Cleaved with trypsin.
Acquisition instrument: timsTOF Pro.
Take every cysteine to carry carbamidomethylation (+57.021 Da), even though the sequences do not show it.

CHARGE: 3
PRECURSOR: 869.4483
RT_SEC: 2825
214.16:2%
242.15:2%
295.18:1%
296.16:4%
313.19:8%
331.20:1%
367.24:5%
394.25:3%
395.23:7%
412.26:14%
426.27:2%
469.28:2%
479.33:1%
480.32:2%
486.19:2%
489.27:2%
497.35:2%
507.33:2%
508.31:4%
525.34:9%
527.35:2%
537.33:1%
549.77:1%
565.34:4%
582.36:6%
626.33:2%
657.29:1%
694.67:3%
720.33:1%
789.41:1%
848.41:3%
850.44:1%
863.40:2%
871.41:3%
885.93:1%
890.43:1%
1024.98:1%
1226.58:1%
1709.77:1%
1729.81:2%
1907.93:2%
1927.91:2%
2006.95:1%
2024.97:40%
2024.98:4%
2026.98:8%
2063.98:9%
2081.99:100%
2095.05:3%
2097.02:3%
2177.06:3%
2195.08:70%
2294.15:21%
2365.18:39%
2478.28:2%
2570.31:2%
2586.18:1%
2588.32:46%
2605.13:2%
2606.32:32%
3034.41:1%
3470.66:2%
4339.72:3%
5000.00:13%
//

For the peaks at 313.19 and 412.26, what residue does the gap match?
The spacing comes out at 99.07. That corresponds to valine (V), residue mass 99.07.

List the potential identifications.
* QIAVIGPSADDITVQAHTYHGTPSK (secure)

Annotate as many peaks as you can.
2081.99 y20
2195.08 y21
2024.97 y19
2365.18 y23
2606.32 precursor
2294.15 y22
412.26 b4
2063.98 y20-18
525.34 b5
313.19 b3
395.23 b4-17
582.36 b6
367.24 int VIGP
296.16 b3-17
565.34 b6-17
508.31 b5-17
2177.06 y21-18
242.15 b2
497.35 a5
626.33 y6
2478.28 y24
214.16 a2
507.33 b5-18
489.27 y5
1927.91 y18
331.20 y3
2006.95 y19-18
850.44 b17-17(2+)
295.18 b3-18
1226.58 y11
549.77 y10(2+)
890.43 y8

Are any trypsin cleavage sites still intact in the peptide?
Missed sites: 0.

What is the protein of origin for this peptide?
Uncharacterized protein (EDS130_LOCUS14102, A0A814FQW2, Adineta ricciae), residues 376 to 400; the same sequence is also encoded elsewhere (other genes: 1).

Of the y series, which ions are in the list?
y3, y5, y6, y8, y10, y11, y18, y19, y20, y21, y22, y23 and y24.

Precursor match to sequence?
The deviation from the calculated m/z of 869.4452 is +3.6 ppm.